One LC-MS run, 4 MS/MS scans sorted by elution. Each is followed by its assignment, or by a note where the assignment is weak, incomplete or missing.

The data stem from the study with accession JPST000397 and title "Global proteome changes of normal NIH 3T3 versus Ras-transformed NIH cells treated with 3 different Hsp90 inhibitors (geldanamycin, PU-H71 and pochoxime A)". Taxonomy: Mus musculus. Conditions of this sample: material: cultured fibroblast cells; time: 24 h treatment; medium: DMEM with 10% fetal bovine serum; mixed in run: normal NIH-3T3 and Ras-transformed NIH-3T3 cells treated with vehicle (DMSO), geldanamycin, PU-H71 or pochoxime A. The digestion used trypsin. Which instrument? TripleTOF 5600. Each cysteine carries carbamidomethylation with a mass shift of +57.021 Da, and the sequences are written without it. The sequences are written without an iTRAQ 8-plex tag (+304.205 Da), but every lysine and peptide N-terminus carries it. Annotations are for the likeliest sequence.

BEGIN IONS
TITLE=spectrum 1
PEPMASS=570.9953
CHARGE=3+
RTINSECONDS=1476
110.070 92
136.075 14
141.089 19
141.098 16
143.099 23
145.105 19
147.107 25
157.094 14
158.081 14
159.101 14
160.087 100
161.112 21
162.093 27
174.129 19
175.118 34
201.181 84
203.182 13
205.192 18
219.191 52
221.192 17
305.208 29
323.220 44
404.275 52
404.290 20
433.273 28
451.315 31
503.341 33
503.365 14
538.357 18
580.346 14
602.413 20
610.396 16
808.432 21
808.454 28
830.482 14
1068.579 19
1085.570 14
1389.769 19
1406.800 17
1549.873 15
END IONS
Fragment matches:
451.315,y1 +K
538.357,y2 +S
433.273,b1 +Q
580.346,b2 +F
808.454,b4 +LD
110.070,immonium H
Leading candidate: QFLDVEHSK (tentative)
Observed mass: 1709.964 Da

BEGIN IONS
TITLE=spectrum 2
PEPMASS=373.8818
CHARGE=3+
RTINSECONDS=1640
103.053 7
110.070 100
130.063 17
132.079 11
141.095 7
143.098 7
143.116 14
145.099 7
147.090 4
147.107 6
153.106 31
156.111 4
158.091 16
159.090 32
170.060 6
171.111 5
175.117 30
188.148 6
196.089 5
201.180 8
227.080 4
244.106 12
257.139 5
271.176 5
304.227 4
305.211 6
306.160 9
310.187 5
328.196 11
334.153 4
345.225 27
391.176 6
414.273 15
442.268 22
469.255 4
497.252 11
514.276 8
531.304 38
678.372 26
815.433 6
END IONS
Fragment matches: no assignments
Leading candidate: no reliable match
Observed mass: 1118.624 Da

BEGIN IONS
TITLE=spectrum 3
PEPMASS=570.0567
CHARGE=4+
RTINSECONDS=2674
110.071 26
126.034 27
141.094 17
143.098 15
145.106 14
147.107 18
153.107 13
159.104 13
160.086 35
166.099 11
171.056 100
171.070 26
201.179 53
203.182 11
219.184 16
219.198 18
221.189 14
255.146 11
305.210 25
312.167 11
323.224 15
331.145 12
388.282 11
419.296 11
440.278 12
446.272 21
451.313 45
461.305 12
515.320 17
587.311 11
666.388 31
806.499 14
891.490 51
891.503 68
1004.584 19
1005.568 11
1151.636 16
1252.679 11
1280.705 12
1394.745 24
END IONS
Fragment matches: no assignments
Leading candidate: unassigned
Observed mass: 2276.198 Da

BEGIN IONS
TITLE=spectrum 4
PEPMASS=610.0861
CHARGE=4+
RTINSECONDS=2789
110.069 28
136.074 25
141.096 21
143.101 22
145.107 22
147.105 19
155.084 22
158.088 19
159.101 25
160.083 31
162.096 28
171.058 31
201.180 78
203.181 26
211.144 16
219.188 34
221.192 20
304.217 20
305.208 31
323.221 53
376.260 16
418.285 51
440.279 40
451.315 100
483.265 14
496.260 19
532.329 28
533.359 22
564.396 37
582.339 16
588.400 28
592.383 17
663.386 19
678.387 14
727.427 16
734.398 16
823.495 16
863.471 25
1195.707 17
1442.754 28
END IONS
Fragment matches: no assignments
Leading candidate: no reliable match
Observed mass: 2436.315 Da